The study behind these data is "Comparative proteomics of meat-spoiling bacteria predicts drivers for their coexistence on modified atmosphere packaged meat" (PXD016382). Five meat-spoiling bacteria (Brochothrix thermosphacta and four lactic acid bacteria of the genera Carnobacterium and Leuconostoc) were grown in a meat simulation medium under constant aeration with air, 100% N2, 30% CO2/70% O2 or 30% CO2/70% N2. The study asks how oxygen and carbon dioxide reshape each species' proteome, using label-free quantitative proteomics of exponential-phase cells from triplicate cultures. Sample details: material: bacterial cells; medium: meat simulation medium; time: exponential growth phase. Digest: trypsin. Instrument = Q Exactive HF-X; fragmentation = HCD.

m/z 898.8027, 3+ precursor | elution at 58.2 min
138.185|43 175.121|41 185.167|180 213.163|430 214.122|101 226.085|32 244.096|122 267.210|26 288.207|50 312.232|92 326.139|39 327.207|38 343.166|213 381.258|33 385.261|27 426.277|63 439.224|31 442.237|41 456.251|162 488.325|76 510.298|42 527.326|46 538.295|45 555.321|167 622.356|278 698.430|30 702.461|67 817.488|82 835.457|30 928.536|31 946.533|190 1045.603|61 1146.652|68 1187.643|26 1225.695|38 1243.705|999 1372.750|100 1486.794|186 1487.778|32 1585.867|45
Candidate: THQGIIANPNC(+57.02)STIQMMVALEPIR
Confidence in the match: 0.90
Alternatives: none found
Theoretical neutral mass: 2693.3451 Da
Precursor mass error: +15.3 ppm
Share of listed intensity explained: 5%
Bonds covered: 7 of 23
From protein: Aspartate-semialdehyde dehydrogenase (asd, A0AAW8R7L7)
Residues: 119-142
Taxon: Carnobacterium divergens
Neutral mass: 2693.386 Da
Labelled peaks: y1 = 175.121, y2 = 288.207, y3 = 385.261, y6 = 698.430, b8 = 835.457, y8 = 928.536, y10 = 1187.643
Further peaks fit a co-eluting peptide: VLVNEPTVEDTISILR/2 at m/z 899.51, with b2 = 213.163, b3 = 312.232, b4 = 426.277, y4 = 488.325, b5 = 555.321, y6 = 702.461, y7 = 817.488, y8 = 946.533, y9 = 1045.603, y10 = 1146.652, y11 = 1243.705, y12 = 1372.750, y13 = 1486.794, y14 = 1585.867